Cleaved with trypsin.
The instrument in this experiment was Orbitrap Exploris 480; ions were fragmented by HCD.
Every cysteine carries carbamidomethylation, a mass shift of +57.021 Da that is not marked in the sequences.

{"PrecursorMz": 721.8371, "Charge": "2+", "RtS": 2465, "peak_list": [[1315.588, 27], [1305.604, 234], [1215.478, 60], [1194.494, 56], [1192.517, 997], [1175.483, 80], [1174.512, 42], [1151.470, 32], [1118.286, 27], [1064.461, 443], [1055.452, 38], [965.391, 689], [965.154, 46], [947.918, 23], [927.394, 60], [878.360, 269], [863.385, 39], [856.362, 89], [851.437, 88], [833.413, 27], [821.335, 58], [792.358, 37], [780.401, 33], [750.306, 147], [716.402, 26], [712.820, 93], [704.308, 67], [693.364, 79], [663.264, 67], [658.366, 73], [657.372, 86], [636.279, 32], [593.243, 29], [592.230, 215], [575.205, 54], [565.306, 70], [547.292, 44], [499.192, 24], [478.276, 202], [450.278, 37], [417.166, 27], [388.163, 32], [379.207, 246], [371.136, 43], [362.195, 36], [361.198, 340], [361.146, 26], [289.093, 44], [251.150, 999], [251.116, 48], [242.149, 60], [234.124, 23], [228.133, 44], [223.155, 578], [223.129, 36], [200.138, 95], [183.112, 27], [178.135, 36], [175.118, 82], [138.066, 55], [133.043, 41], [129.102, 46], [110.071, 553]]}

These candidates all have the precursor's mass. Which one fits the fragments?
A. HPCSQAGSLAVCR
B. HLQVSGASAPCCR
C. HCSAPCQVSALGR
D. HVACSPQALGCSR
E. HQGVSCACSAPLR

HLQVSGASAPCCR, labeled B. Counting the matched b and y ions gives 2 for A, 17 for B, 2 for C, 2 for D and 2 for E.

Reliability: very strong, 99%
Peak assignments: 110.071 immonium H; 133.043 immonium C(cam); 175.118 y1; 200.138 int QV-CO; 223.155 a2; 228.133 int QV; 242.149 int LQ; 251.150 b2; 361.198 b3-H2O; 379.207 b3; 450.278 a4; 478.276 b4; 547.292 b5-H2O; 565.306 b5; 575.205 y4-NH3; 592.230 y4; 663.264 y5; 693.364 b7; 712.820 precursor-H2O 2+; 750.306 y6; 780.401 b8; 821.335 y7; 833.413 b9-H2O; 851.437 b9; 878.360 y8; 965.391 y9; 1064.461 y10; 1174.512 y11-H2O; 1175.483 y11-NH3; 1192.517 y11; 1305.604 y12